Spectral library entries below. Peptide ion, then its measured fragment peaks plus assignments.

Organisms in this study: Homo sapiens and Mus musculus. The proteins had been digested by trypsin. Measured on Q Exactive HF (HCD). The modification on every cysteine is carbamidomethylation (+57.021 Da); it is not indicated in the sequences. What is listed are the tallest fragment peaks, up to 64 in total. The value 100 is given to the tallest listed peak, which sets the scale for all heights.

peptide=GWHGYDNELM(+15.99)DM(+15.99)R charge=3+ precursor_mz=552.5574
[520.218, 100%] = y4-CH4SO
[258.156, 90%] = y2-CH4SO
[584.216, 77%] = y4
[322.155, 67%] = y2
[456.219, 38%]
[437.182, 38%] = y3
[959.366, 37%] = b8
[373.183, 33%] = y3-CH4SO
[633.303, 33%] = y5-CH4SO
[136.076, 29%] = imm. Y
[716.272, 25%]
[175.119, 24%] = y1
[830.321, 23%] = b7
[697.302, 23%] = y5
[381.168, 21%] = b3
[569.305, 19%]
[234.099, 17%]
[473.177, 15%] = internal HGYD
[195.088, 14%] = internal HG
[601.252, 14%] = b5
[260.613, 13%] = y4-CH4SO^2
[193.098, 13%]
[698.258, 12%]
[363.157, 10%] = b3-H2O
[505.213, 10%]
[493.194, 10%]
[931.365, 10%] = a8
[159.091, 10%] = imm. W
[514.215, 10%]
[458.177, 9%]
[197.129, 9%]
[393.149, 9%]
[226.081, 9%] = internal NE-H2O
[587.224, 9%]
[335.639, 8%]
[496.206, 8%]
[180.102, 8%]
[349.155, 8%] = y5^2
[457.229, 8%]
[457.676, 8%]
[448.671, 8%]
[292.612, 8%] = y4^2
[942.333, 8%] = b8-NH3
[813.293, 8%] = b7-NH3
[317.154, 7%] = y5-CH4SO^2
[471.672, 7%] = b8-NH3^2
[573.255, 7%] = a5
[462.670, 7%]
[129.103, 7%]
[216.113, 6%] = a2
[699.270, 6%]
[372.671, 6%]
[235.106, 5%]
[407.152, 5%] = b7-NH3^2
[130.065, 5%]
[130.050, 5%]
[239.066, 5%]
[212.041, 5%]
[244.091, 5%] = internal NE
[120.081, 5%]
[364.153, 5%]
[504.210, 5%] = internal NELM(+15.99)
[495.278, 5%]
[158.093, 5%] = y1-NH3
Assignment confidence: near certain

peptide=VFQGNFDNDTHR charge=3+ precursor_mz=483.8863
[120.081, 100%] = imm. F
[219.148, 56%] = a2
[175.119, 51%] = y1
[656.365, 26%]
[517.797, 24%]
[593.751, 24%] = y10-NH3^2
[593.251, 22%] = y10-H2O^2
[413.224, 22%] = y3
[642.296, 21%] = y5
[757.324, 20%] = y6
[904.387, 19%] = y7
[136.076, 18%]
[462.597, 18%]
[574.335, 18%]
[1075.446, 18%] = y9
[283.103, 17%]
[622.867, 17%]
[651.361, 15%]
[462.261, 10%]
[651.873, 10%]
[387.837, 10%]
[165.102, 10%]
[584.742, 8%]
[129.102, 8%]
[312.179, 8%] = y2
[585.233, 8%]
[247.143, 8%] = b2
[235.142, 7%]
[1369.278, 7%]
[1145.720, 6%]
[177.069, 6%]
[461.256, 6%]
[276.134, 5%] = internal FQ
[501.206, 5%] = y8-NH3^2
[207.117, 5%] = y3^2
[430.168, 5%]
[528.253, 5%] = y4
[169.060, 5%]
[186.087, 5%] = internal QG
[388.995, 5%]
[415.574, 5%]
[359.949, 5%]
[301.932, 4%]
[171.150, 4%]
[327.750, 4%]
[233.502, 4%]
[164.384, 3%]
[172.072, 3%] = internal GN
[155.046, 3%]
[130.087, 3%]
Assignment confidence: near certain

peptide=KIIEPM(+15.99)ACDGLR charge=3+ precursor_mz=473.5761
[345.224, 100%] = y3
[464.957, 92%]
[484.312, 91%] = b4
[691.320, 81%] = y6
[620.282, 79%] = y5
[129.102, 67%]
[436.207, 66%] = y8-CH4SO^2
[460.250, 64%] = y4
[233.131, 61%]
[175.119, 50%] = y1
[857.450, 32%]
[169.133, 31%] = b3-H2O^2
[468.207, 28%] = y8^2
[197.165, 25%]
[466.302, 23%] = b4-H2O
[245.095, 23%] = internal PM(+15.99)
[513.351, 22%]
[429.227, 22%]
[244.166, 22%]
[581.368, 20%] = b5
[261.127, 20%]
[173.092, 20%]
[400.265, 19%]
[133.043, 18%] = imm. C(cam)
[465.951, 18%]
[569.796, 18%]
[627.395, 12%]
[871.409, 11%] = y8-CH4SO
[215.139, 11%]
[446.570, 11%]
[143.118, 11%]
[201.087, 10%]
[514.281, 10%]
[147.113, 10%]
[355.271, 10%] = b3
[120.081, 10%]
[324.156, 10%]
[181.098, 9%]
[372.214, 9%]
[199.181, 9%]
[628.389, 9%]
[141.102, 9%]
[451.578, 8%]
[291.184, 8%] = b5^2
[136.076, 8%]
[242.187, 8%] = b2
[213.123, 8%]
[390.168, 7%]
[452.241, 7%] = precursor-CH4SO^3
[728.406, 7%] = b6
[626.333, 6%]
[316.135, 6%] = internal PM(+15.99)A
[1233.881, 6%]
[496.276, 6%]
[345.716, 6%]
[479.259, 6%]
[187.107, 6%]
[855.832, 6%]
[183.077, 6%]
[258.160, 6%]
[813.517, 6%]
[155.081, 6%]
[195.112, 6%]
[539.259, 6%]
Assignment confidence: near certain

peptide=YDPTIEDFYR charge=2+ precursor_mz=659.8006
[842.403, 100%] = y6
[943.451, 90%] = y7
[729.319, 88%] = y5
[136.076, 79%] = imm. Y
[520.755, 60%] = y8^2
[1040.505, 60%] = y8
[199.108, 54%] = internal PT
[171.113, 53%] = internal PT-CO
[485.250, 51%] = y3
[600.277, 40%] = y4
[233.092, 37%]
[251.102, 36%] = a2
[181.097, 33%] = internal PT-H2O
[175.119, 26%] = y1
[173.129, 25%]
[279.098, 23%] = b2
[953.434, 21%]
[294.181, 17%] = internal PTI-H2O
[129.102, 17%]
[288.203, 17%]
[215.139, 14%] = internal TI
[120.081, 13%] = imm. F
[641.247, 13%]
[187.144, 12%] = internal TI-CO
[227.102, 12%]
[207.113, 12%]
[201.124, 10%]
[810.406, 9%]
[197.128, 9%] = internal TI-H2O
[1022.501, 8%] = y8-H2O
[147.113, 8%]
[709.353, 8%]
[159.091, 8%]
[338.182, 8%] = y2
[925.443, 8%] = y7-H2O
[556.262, 7%] = internal PTIED
[296.124, 7%] = internal DPT-H2O
[130.086, 7%]
[283.141, 7%]
[213.087, 7%] = internal DP
[711.313, 7%] = y5-H2O
[185.165, 7%]
[321.156, 6%] = y2-NH3
[262.140, 6%]
[923.476, 6%]
[243.133, 6%] = internal IE
[314.135, 6%] = internal DPT
[169.133, 6%]
[158.092, 5%] = y1-NH3
[349.150, 5%]
[185.092, 3%] = internal DP-CO
[312.190, 3%] = internal PTI
[811.395, 3%]
[754.334, 3%]
[155.082, 3%]
[526.219, 3%]
[441.238, 3%]
[199.180, 3%]
[1155.524, 3%] = y9
[284.195, 3%]
[167.082, 3%]
[744.453, 3%]
[890.526, 3%]
[459.188, 3%] = b4-H2O
Assignment confidence: near certain